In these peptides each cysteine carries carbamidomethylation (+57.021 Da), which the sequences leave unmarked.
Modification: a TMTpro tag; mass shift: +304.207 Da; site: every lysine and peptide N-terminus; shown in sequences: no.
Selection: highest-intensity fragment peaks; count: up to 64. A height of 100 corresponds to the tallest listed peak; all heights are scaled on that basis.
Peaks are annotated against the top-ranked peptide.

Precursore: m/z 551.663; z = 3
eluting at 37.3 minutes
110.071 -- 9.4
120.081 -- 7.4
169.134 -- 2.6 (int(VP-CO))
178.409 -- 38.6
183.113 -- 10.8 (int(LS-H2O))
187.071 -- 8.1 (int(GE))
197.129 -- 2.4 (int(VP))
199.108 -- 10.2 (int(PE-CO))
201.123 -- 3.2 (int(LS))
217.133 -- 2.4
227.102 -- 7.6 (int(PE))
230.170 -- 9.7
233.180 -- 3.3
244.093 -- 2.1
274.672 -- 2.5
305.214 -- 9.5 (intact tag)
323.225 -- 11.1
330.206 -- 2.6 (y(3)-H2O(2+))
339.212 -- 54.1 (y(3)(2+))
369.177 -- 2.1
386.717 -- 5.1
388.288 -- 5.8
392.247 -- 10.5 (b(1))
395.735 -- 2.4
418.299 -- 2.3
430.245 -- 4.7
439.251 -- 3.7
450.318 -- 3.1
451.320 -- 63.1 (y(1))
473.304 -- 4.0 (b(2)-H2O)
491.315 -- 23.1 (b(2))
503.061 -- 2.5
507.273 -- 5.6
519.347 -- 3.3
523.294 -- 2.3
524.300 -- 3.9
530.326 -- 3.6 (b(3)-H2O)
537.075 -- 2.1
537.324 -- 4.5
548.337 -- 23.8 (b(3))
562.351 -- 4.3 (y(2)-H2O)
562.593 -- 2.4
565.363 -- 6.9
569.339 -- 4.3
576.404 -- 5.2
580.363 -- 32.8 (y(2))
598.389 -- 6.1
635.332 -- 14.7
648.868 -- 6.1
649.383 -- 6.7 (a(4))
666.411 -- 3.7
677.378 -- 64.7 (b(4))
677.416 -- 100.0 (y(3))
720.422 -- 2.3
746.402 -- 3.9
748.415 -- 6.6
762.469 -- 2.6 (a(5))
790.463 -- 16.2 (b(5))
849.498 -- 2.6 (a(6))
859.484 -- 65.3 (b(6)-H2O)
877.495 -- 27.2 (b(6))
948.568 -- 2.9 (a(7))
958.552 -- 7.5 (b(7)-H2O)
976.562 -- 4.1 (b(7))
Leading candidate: SVGELSVPEK
Chance of being right: 99%
Modified residues: only the fixed ones
Theoretical neutral mass: 1651.9642 Da
Backbone bonds with an ion: 9 of 9
Source protein: Erythroid differentiation-related factor 1 (EDRF1, Q3B7T1)
Protein's organism: Homo sapiens
Precursor neutral mass: 1651.967 Da

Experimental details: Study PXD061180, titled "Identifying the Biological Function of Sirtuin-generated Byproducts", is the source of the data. Sample origin: Homo sapiens. Recorded for this sample: strain: HCT116; material: cell lysate; extract: soluble fraction after 48-58 °C heat gradient; multiplexed treatments: water control, O-acetyl-ADP-ribose, ADP-ribose, nicotinamide, NAD, AMP (1 mM each). Digestion: trypsin. Which instrument and fragmentation? Orbitrap Fusion Lumos and HCD.